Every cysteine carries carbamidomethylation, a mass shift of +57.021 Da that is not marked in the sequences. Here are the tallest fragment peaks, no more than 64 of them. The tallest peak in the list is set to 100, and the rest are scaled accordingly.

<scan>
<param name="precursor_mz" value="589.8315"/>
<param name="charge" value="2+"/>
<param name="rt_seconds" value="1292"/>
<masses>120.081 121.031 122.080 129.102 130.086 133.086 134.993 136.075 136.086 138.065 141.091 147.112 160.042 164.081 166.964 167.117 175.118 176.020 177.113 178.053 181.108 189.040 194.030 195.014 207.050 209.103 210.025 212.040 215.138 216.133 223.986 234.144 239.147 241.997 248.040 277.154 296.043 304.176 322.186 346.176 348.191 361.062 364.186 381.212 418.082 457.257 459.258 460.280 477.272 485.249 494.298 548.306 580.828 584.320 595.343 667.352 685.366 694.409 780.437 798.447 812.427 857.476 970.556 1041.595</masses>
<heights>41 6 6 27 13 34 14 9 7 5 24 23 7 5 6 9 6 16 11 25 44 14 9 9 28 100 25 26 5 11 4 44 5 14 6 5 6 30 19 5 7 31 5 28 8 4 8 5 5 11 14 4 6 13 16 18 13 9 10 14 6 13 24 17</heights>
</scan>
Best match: HALYVTLFSK
Conf.: very strong, 99%
Modifications: none
Formula: C57H87N13O14
Calculated mass: 1177.6495 Da
Share of listed intensity explained: 60%
Bonds covered: 9 of 9
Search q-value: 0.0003
Organism: Mus musculus
Precursor neutral mass: 1177.648 Da
Order taken from the database: none
Labelled peaks:
  120.08 imm(F)
  129.10 y1-H2O
  130.09 y1-NH3
  136.08 imm(Y)
  147.11 y1
  181.11 a2
  209.10 b2
  215.14 internal TL
  216.13 y2-H2O
  234.14 y2
  277.15 internal LY
  304.18 b3-H2O
  322.19 b3
  348.19 internal ALY
  364.19 y3-NH3
  381.21 y3
  457.26 a4
  477.27 y4-NH3
  485.25 b4
  494.30 y4
  580.83 parent-H2O++
  584.32 b5
  595.34 y5
  667.35 b6-H2O
  685.37 b6
  694.41 y6
  780.44 b7-H2O
  798.45 b7
  857.48 y7
  970.56 y8
  1041.60 y9

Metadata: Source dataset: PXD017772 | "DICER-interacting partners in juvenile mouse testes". The sample derives from Mus musculus. Anti-DICER or rabbit IgG immunoprecipitation from 17–18 dpp testis lysate, on-bead trypsin digestion; Easy-nLC1200 C18 nanoLC, 30 min gradient, Q Exactive HF-X data-dependent HCD top10; Mascot/Proteome Discoverer search. The sample: material: testis lysate; time: 17-18 days postpartum; treatment: anti-DICER immunoprecipitation; extract: immunoprecipitate, on-bead trypsin digest. The peptides come from proteins digested with trypsin. Acquisition details: instrument Q Exactive HF-X, fragmentation HCD.